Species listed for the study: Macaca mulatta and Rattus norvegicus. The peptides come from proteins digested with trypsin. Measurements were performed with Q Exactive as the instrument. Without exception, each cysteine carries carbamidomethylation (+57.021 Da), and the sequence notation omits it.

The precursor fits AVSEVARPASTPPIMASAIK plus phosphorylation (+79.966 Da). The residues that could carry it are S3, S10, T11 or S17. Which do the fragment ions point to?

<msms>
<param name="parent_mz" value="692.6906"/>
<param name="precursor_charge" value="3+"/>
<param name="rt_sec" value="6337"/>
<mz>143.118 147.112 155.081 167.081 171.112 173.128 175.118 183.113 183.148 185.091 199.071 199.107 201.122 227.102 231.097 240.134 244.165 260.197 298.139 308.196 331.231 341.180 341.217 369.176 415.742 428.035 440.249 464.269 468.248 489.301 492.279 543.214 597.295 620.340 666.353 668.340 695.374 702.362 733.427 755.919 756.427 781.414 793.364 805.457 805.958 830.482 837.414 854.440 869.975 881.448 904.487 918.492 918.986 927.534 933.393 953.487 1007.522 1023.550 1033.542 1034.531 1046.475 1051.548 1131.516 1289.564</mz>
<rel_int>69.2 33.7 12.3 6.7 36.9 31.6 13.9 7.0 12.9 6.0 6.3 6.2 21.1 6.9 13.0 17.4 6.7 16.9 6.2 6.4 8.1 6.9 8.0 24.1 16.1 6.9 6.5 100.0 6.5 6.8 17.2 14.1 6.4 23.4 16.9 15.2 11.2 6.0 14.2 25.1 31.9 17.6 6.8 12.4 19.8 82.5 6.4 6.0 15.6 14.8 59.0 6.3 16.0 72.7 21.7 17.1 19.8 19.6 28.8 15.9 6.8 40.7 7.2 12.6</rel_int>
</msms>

A fit to y15 2+ at 755.919, y16 2+ at 805.457 and y17 2+ at 869.975 is obtained with S3 and not with S10. y15 2+ at 755.919, y16 2+ at 805.457 and y17 2+ at 869.975: consistent with S3, not with T11. y9 2+ at 464.269, y8 at 830.482 and y9 at 927.534: consistent with S3, not with S17. The modification lies on S3, hence AVS[Phospho]EVARPASTPPIMASAIK.

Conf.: secure, 99%
Assigned peaks: 464.269 y9 2+, 830.482 y8, 927.534 y9, 143.118 a2, 904.487 y18-H3PO4 2+, 1051.548 b11-H3PO4, 171.112 b2, 147.112 y1, 756.427 y15 2+ isotope, 755.919 y15 2+, 369.176 b4-H3PO4, 620.340 y6, 201.122 y4-NH3 2+, 805.958 y16 2+ isotope, 240.134 b3-H3PO4, 953.487 y18 2+, 260.197 y2, 415.742 y8 2+, 869.975 y17 2+, 733.427 y7, 805.457 y16 2+, 695.374 b7-H3PO4, 331.231 y3, 1131.516 b11-H2O, 489.301 y5, 793.364 b7, 468.248 b5-H3PO4, 308.196 internal-PPI, 199.107 internal-TP